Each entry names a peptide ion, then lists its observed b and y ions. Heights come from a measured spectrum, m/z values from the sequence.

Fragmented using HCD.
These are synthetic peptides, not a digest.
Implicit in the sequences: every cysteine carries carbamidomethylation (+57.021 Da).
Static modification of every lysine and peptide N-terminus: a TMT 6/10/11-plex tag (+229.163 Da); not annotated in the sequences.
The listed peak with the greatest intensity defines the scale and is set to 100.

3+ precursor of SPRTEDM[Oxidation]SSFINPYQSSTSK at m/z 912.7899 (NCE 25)
317.202, 5 (b1); 376.276, 16 (y1)
400.727, 4 (b5++); 458.240, 40 (b6++)
463.308, 10 (y2); 563.801, 51 (y8++)
564.355, 9 (y3); 618.790, 4 (b9++)
620.822, 18 (y9++); 651.387, 20 (y4)
692.324, 15 (b10++); 738.419, 47 (y5)
748.866, 41 (b11++); 805.888, 100 (b12++)
854.414, 13 (b13++); 866.478, 24 (y6)
935.946, 29 (b14++); 999.975, 39 (b15++)
1029.541, 7 (y7); 1043.491, 21 (b16++)
1087.007, 12 (b17++); 1126.594, 54 (y8)
1137.531, 7 (b18++); 1149.541, 3 (b8)
1210.584, 5 (y19++); 1240.637, 19 (y9)
1353.721, 5 (y10); 1383.641, 4 (b10)
1496.725, 8 (b11); 1610.768, 14 (b12)
1821.889, 6 (y14)

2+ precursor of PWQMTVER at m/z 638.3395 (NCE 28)
175.119, 100 (y1); 304.162, 5 (y2)
327.223, 2 (b1); 403.230, 5 (y3)
504.278, 6 (y4); 513.302, 12 (b2)
635.318, 11 (y5); 641.361, 28 (b3)
763.377, 11 (y6); 772.401, 17 (b4)
873.449, 19 (b5); 949.456, 8 (y7)
972.517, 16 (b6); 1101.560, 33 (b7)

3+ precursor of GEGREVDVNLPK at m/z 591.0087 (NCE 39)
237.168, 11 (y2++); 287.192, 2 (b1)
315.182, 7 (b4++); 376.276, 19 (y1)
379.703, 9 (b5++); 416.234, 7 (b2)
429.238, 4 (b6++); 473.328, 100 (y2)
486.751, 98 (b7++); 536.285, 5 (b8++)
586.413, 9 (y3); 593.307, 40 (b9++)
649.849, 10 (b10++); 678.396, 7 (y10++)
698.375, 3 (b11++); 700.456, 7 (y4)
914.551, 1 (y6); 972.495, 5 (b7)
1185.606, 4 (b9); 1298.690, 2 (b10)